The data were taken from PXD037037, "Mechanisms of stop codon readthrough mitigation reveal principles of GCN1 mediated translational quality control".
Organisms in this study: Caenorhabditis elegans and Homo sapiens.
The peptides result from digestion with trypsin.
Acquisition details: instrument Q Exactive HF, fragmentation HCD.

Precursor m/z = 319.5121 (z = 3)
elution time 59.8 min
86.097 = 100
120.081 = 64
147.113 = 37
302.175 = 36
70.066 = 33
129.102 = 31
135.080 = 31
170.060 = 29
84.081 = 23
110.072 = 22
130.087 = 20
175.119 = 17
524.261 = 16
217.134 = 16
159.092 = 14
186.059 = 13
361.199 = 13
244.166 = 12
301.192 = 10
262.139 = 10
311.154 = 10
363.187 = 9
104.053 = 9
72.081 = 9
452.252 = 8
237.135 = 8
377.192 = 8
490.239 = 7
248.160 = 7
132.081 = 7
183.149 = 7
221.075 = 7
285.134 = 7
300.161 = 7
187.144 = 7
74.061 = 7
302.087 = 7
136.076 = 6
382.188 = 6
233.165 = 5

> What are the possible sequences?
LPFHVTN(deam)K
P(correct): 95%

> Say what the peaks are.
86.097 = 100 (immonium L/I)
120.081 = 64 (immonium F)
147.113 = 37 (y1+)
302.175 = 36 (?)
70.066 = 33 (immonium P)
129.102 = 31 (y1-H2O+)
135.080 = 31 (?)
170.060 = 29 (?)
84.081 = 23 (immonium K-NH3)
110.072 = 22 (immonium H)
130.087 = 20 (y1-NH3+)
175.119 = 17 (?)
524.261 = 16 (?)
217.134 = 16 (?)
159.092 = 14 (?)
186.059 = 13 (?)
361.199 = 13 (?)
244.166 = 12 (?)
301.192 = 10 (?)
262.139 = 10 (y2+)
311.154 = 10 (?)
363.187 = 9 (y3+)
104.053 = 9 (?)
72.081 = 9 (immonium V)
452.252 = 8 (?)
237.135 = 8 (internal HV)
377.192 = 8 (?)
490.239 = 7 (?)
248.160 = 7 (?)
132.081 = 7 (?)
183.149 = 7 (a2+)
221.075 = 7 (?)
285.134 = 7 (internal FH)
300.161 = 7 (y5++)
187.144 = 7 (?)
74.061 = 7 (y1++)
302.087 = 7 (?)
136.076 = 6 (?)
382.188 = 6 (internal PFH)
233.165 = 5 (?)

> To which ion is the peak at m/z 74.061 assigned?
The signal at m/z 74.061 is annotated y1++: the last residue (K), charge 2+.